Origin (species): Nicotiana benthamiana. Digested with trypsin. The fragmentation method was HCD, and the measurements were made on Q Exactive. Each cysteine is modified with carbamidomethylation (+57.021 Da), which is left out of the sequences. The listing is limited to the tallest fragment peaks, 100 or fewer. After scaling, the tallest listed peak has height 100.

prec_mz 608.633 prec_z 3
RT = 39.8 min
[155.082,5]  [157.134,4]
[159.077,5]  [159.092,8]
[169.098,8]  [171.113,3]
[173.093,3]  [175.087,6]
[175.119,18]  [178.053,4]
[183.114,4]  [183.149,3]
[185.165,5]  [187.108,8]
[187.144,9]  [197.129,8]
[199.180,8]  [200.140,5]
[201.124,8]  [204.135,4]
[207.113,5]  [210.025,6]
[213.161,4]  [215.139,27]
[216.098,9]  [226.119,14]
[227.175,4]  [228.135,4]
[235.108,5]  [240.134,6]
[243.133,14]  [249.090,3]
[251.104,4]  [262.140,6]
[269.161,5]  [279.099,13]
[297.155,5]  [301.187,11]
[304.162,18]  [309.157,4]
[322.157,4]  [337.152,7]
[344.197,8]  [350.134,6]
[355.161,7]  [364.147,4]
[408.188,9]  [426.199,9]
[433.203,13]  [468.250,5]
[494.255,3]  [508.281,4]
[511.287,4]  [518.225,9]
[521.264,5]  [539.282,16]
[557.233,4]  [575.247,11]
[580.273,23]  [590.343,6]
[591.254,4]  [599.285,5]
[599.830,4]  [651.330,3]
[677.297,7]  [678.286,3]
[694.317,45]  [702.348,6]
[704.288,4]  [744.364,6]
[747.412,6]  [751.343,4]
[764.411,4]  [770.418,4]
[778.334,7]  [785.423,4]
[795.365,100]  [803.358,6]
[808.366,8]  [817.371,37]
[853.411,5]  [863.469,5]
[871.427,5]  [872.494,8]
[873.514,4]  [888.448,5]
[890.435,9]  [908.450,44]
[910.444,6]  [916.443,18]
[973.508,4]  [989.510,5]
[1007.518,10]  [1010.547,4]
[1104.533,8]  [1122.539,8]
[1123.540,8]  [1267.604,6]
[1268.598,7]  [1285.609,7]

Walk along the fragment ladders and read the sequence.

Charge 3+ and m/z 608.633 put the neutral mass of the precursor at 1822.877 Da.

y series, read from the C-terminus, beginning at water plus a proton (19.018):
y1 175.119: +156.101 = R
y2 304.162: +129.043 = E
y3 433.203: +129.041 = E
y4 580.273: +147.070 = F
y5 694.317: +114.044 = N
y6 795.365: +101.048 = T
y7 908.450: +113.085 = L/I
y8 1007.518: +99.068 = V
y9 1122.539: +115.021 = D
y10 1285.609: +163.070 = Y
Subtract the last y ion from the whole peptide (MH+): 538.28 = a gap (residues unknown)

b ions, from the N-terminus, starting at a proton (1.007):
b2 243.133: +242.126 = possibly E + L/I, or K + N (order not shown)
b ion 468.250: +225.117 = possibly P + Q (order not shown)
b ion 539.282: +71.032 = A
b ion 702.348: +163.066 = Y
b ion 817.371: +115.023 = D
b ion 916.443: +99.072 = V

These singly charged ions give only part of the sequence: <242.126><225.117>AYDVLTNFEER. L is written for L/I.

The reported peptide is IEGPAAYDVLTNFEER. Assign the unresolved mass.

IE accounts for the 242.126 gap (calc. 242.127).
GPA accounts for the 225.117 gap (calc. 225.111).
Total: 1822.874 Da calculated, 1822.877 Da from the precursor.

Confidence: 0.99
Labelled peaks:
795.365 → y6
694.317 → y5
908.450 → y7
817.371 → b8
215.139 → a2
580.273 → y4
916.443 → b9
304.162 → y2
175.119 → y1
539.282 → b6
226.119 → int. GPA
243.133 → b2
279.099 → int. YD
433.203 → y3
1007.518 → y8
216.098 → int. TN
890.435 → y7-H2O
518.225 → int. PAAYD
169.098 → int. PA
1104.533 → y9-H2O
1123.540 → y9 iso1
1122.539 → y9
355.161 → int. EGPA
677.297 → y5-NH3
778.334 → y6-NH3
1285.609 → y10
1268.598 → y10-H2O iso1
240.134 → int. PAA
350.134 → int. AYD
702.348 → b7
1267.604 → y10-H2O
468.250 → b5
297.155 → int. GPAA
207.113 → int. AY-CO
185.165 → int. VL-CO
155.082 → int. GP
989.510 → y8-H2O
888.448 → a9
235.108 → int. AY
213.161 → int. VL
511.287 → a6
251.104 → int. YD-CO